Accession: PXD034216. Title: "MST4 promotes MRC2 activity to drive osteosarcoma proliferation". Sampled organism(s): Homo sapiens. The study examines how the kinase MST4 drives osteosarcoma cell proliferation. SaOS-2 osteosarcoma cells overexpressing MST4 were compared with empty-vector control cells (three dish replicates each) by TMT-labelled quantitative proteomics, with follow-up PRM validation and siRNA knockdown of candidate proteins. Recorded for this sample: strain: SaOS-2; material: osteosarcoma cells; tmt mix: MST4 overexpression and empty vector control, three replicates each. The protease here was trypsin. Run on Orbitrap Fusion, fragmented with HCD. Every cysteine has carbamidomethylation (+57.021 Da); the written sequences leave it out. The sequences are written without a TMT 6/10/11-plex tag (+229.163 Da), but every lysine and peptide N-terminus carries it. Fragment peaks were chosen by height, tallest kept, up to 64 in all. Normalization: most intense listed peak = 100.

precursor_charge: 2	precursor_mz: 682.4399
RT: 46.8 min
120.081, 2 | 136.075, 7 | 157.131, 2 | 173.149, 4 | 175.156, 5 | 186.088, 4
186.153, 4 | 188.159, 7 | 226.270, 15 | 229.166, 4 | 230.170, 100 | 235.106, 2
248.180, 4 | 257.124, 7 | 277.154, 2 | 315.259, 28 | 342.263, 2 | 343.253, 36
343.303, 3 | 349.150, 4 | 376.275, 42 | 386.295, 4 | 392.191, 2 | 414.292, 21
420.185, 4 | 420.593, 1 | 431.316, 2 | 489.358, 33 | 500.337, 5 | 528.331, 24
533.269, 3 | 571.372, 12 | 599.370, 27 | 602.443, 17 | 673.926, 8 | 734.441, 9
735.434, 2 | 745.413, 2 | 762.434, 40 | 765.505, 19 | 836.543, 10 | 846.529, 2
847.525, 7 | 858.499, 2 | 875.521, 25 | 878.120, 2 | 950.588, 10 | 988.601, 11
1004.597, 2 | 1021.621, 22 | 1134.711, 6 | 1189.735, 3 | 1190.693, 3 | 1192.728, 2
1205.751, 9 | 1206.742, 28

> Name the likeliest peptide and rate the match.
IANAYIIK [very strong]

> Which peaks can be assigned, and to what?
imm. Y 136.08
AN internal 186.09
intact tag 230.17
AY internal 235.11
ANA internal 257.12
YI internal 277.15
a1 315.26
b1 343.25
NAY internal 349.15
y1 376.28
a2 386.30
b2 414.29
ANAY internal 420.19
y2 489.36
a3 500.34
b3 528.33
a4 571.37
b4 599.37
y3 602.44
prec-NH3^2 673.93
a5 734.44
b5-NH3 745.41
b5 762.43
y4 765.51
y5 836.54
a6 847.53
b6 875.52
y6 950.59
b7 988.60
y7-NH3 1004.60
y7 1021.62

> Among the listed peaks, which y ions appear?
y1, y2, y3, y4, y5, y6 and y7.